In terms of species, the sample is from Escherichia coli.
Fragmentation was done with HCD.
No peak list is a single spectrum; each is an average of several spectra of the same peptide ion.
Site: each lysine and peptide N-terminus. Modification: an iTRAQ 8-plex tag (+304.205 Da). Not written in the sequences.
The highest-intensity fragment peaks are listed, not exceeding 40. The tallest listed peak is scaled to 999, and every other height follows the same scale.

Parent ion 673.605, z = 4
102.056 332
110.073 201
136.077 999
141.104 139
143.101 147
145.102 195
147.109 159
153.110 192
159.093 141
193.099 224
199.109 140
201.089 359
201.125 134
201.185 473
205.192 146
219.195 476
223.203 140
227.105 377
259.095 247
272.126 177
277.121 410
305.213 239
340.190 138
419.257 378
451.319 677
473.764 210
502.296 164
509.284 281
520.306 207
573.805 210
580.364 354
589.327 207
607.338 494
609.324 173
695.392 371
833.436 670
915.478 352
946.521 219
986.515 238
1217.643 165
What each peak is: 136.077 [imm Y], 451.319 [y1], 833.436 [b5], 607.338 [b3], 277.121 [int(FE)], 419.257 [b1], 227.105 [int(PE)], 695.392 [y3], 201.089 [int(AE)], 580.364 [y2], 915.478 [y5], 102.056 [imm E], 305.213 [intact tag], 986.515 [y6], 946.521 [b6], 589.327 [b3-H2O], 520.306 [b2], 272.126 [int(AEA)], 1217.643 [b9], 502.296 [b2-H2O], 199.109 [int(PE-CO)], 340.190 [int(PEI)]
Candidates, best first:
- NTSPEIAEAIFEVAGYDEK: 0.99
Modified residues: only the fixed ones; Chemical formula: C106[13C]14H187N27[15N]2O40; Calculated monoisotopic mass: 2690.3901 Da